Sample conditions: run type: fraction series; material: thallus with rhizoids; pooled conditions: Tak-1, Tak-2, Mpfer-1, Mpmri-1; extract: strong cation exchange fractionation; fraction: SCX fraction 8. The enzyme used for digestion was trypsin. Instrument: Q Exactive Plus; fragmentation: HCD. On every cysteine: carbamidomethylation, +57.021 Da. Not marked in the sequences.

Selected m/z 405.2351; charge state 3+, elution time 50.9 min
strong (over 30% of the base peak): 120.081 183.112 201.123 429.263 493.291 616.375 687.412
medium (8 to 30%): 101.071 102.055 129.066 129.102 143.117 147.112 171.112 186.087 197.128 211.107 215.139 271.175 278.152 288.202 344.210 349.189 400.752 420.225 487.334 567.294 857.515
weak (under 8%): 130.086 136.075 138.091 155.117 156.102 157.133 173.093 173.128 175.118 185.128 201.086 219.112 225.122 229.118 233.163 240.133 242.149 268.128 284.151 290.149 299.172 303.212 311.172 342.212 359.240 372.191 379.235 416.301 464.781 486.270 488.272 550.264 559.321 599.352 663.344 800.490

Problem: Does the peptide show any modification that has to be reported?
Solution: No, there is none to report.

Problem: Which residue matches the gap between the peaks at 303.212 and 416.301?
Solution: gap=113.089; residue=leucine or isoleucine (L/I); residue mass=113.084

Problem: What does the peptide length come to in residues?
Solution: The peptide is 12 residues long.

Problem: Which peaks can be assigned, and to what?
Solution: 101.07: int GA-CO | 102.06: a1+ | 129.07: int GA | 129.10: y1-H2O+ | 130.09: y1-NH3+ | 143.12: int GL-CO | 147.11: y1+ | 157.13: int LA-CO | 171.11: int GL | 173.09: int AE-CO | 185.13: int LA | 186.09: int GAG | 201.09: int AE | 201.12: a2+ | 211.11: b2-H2O+ | 229.12: b2+ | 242.15: int AGL | 268.13: b3-H2O+ | 299.17: int GAGL | 303.21: y2+ | 344.21: y6++ | 400.75: y7++ | 416.30: y3+ | 429.26: y8++ | 464.78: y9++ | 487.33: y4+ | 493.29: y10++ | 599.35: y5-NH3+ | 616.38: y5+ | 687.41: y6+ | 800.49: y7+ | 857.52: y8+

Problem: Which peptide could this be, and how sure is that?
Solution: EVGAGLAEAIRK
Confidence in the match: 0.99

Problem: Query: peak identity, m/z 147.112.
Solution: Assignment for m/z 147.112: y1+, i.e. the last residue (K), charge 1+.